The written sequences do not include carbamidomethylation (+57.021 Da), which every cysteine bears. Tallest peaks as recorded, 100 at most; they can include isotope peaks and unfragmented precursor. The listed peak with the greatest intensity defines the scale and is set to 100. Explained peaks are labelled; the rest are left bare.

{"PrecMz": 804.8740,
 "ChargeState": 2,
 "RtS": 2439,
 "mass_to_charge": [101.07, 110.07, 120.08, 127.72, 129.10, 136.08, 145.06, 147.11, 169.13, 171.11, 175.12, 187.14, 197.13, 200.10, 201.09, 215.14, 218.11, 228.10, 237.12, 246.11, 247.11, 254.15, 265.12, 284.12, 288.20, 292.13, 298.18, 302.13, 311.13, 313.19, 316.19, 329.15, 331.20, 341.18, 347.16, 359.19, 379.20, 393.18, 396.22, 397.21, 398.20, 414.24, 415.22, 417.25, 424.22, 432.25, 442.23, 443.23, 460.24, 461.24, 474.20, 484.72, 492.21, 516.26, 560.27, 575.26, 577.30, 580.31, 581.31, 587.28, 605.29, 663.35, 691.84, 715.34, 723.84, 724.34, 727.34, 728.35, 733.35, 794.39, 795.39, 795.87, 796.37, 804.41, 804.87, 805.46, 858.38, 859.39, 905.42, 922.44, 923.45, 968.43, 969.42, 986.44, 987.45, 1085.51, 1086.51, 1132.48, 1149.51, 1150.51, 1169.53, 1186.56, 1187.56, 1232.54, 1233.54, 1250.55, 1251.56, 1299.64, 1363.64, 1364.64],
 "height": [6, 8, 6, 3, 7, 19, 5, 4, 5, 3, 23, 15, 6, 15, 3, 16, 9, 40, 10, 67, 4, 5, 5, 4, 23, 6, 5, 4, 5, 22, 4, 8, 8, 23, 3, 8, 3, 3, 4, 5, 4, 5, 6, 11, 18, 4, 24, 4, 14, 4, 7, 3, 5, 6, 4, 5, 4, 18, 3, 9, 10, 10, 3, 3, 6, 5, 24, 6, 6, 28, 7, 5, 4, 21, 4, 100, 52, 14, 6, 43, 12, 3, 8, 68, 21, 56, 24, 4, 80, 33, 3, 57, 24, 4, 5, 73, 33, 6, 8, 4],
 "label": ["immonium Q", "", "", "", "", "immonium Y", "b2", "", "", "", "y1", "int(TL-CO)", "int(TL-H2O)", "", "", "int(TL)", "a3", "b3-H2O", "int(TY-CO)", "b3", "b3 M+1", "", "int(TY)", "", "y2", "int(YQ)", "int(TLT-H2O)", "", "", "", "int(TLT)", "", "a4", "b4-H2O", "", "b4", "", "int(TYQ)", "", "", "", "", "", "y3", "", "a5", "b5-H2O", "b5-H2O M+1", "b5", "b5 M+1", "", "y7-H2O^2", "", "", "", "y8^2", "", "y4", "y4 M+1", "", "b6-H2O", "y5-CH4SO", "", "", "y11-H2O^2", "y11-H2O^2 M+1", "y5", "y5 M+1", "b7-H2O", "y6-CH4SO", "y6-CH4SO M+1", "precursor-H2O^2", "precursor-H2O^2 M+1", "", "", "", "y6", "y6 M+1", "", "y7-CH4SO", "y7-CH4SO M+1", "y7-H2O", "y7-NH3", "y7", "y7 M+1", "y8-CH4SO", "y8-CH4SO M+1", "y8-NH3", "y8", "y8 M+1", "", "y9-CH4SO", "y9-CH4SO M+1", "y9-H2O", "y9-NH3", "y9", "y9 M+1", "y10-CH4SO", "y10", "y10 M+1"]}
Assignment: SGTLTYQMM[Oxidation]YELR, probability 99%
Monoisotopic mass: 1607.7324 Da | Bond coverage: 11 of 12 | From protein: Succinate--CoA ligase [ADP-forming] subunit alpha (sucD, A0A2A2UDH6) | Protein's organism: Streptomyces albidoflavus | Measured neutral mass: 1607.733 Da

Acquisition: Digestion protease: trypsin. Fragmentation by HCD; spectra measured on Orbitrap Exploris 480.